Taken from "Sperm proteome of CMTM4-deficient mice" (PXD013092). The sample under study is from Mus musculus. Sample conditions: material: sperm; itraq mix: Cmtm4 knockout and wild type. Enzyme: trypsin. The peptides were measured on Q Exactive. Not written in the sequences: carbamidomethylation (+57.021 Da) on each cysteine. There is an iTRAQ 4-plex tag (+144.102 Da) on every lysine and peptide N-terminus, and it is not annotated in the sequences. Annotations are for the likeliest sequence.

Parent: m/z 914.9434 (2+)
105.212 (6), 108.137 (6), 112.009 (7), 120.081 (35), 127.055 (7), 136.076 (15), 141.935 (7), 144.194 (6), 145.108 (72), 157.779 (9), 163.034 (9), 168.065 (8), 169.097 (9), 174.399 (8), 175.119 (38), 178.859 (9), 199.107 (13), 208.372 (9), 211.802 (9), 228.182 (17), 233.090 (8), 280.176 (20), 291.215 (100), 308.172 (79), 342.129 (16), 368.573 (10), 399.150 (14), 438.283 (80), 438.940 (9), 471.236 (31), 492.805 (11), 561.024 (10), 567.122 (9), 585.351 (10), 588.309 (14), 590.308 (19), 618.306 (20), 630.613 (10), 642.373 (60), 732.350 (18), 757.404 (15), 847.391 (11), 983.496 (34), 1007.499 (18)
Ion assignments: y1 +K at 291.22, y2 +F at 438.28, y3 +F at 585.35, y4 +G at 642.37, y5 +D at 757.40, y7 +PE at 983.50, b1 +Y at 308.17, b2 +Y at 471.24, b3 +F at 618.31, b4 +N at 732.35, a1 at 280.18, a3 at 590.31, PED internal at 342.13, PEDG internal at 399.15, imm. F at 120.08, imm. Y at 136.08, intact tag at 145.11
First choice: YYFNNPEDGFFK, probability 0.99
Modified residues: only the fixed ones
Elemental formula: C83[13C]6H117N17[15N]2O23
Monoisotopic mass: 1827.8712 Da
Mass error: +0.6 ppm
Share of listed intensity explained: 69%
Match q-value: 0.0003
Taxon: Mus musculus
Neutral mass: 1827.872 Da